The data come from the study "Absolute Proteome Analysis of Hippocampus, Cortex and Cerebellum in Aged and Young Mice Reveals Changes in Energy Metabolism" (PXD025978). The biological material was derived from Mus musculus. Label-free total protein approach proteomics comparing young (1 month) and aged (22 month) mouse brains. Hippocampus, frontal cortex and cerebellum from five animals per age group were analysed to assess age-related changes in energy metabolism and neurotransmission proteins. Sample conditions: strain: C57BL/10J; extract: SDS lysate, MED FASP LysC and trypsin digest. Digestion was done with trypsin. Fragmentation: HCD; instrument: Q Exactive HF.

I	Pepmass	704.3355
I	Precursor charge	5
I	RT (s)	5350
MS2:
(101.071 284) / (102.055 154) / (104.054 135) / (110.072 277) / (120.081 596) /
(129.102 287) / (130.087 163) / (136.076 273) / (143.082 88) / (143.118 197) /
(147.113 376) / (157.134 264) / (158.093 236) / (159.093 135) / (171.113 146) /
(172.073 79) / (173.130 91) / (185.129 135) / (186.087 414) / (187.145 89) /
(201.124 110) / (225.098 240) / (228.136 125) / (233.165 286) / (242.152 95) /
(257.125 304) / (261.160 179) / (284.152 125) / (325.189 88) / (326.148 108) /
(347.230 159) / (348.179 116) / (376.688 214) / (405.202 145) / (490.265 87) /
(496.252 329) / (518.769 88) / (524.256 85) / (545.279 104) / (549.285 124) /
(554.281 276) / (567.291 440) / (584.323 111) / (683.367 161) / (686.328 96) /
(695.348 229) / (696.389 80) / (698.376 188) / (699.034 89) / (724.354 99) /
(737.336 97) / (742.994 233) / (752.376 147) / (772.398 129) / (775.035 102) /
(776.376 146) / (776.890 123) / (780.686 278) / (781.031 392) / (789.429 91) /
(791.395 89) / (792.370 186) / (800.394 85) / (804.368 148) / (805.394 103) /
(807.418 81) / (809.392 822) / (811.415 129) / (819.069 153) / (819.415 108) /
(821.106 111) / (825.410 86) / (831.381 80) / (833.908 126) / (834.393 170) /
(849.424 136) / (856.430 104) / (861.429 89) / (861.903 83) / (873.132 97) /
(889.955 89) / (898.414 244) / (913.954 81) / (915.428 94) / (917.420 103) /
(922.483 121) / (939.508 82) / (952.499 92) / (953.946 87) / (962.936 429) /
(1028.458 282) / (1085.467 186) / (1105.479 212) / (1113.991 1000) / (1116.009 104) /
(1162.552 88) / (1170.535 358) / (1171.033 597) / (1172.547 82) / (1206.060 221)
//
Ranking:
#1 SHTVAAQGGINAALGNMEEDNWRWHFYDTVK (confidence 99%)
Mods: none
Molecular formula: C155H225N45O48S
Precursor mass error: +4.0 ppm
Matched intensity: 74%
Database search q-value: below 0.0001
Protein: Succinate dehydrogenase [ubiquinone] flavoprotein subunit, mitochondrial (Sdha, Q8K2B3)
Position in protein: 98-128
Taxon: Mus musculus
Observed mass: 3516.641 Da
Order taken from the database: S1-H2, V4-A5, N21-H25, F26-D28, T29-V30
Annotation: 101.07 [immonium Q] | 102.06 [immonium E] | 104.05 [immonium M] | 110.07 [immonium H] | 120.08 [immonium F] | 129.10 [y1-H2O] | 130.09 [y1-NH3] | 136.08 [immonium Y] | 143.08 [internal AA] | 143.12 [internal VA-CO] | 147.11 [y1] | 157.13 [internal AL-CO] | 158.09 [internal QG-CO] | 159.09 [immonium W] | 171.11 [internal VA] | 172.07 [internal GN] | 173.13 [internal TV-CO] | 185.13 [internal AL] | 186.09 [internal QG] | 201.12 [internal TV] | 225.10 [b2] | 228.14 [internal IN] | 242.15 [internal VAA] | 257.13 [internal AQG] | 284.15 [b6++] | 326.15 [b3] | 347.23 [y3] | 348.18 [b7++] | 376.69 [b8++] | 405.20 [b9++] | 496.25 [b5] | 518.77 [b11++] | 545.28 [b12-H2O++] | 549.29 [b6-H2O] | 554.28 [b12++] | 567.29 [b6] | 695.35 [b7] | 742.99 [y17+++] | 752.38 [b8] | 772.40 [y6] | 776.38 [y11++] | 780.69 [y18+++] | 792.37 [b9-NH3] | 804.37 [y19+++] | 809.39 [b9] | 833.91 [y12++] | 861.90 [b18++] | 898.41 [y13++] | 917.42 [b19-H2O++] | 922.48 [b10] | 953.95 [y14-H2O++] | 962.94 [y14++] | 1028.46 [y15++] | 1085.47 [y16++] | 1105.48 [y17-NH3++] | 1113.99 [y17++] | 1170.54 [y18++] | 1171.03 [y18++ isotope] | 1206.06 [y19++]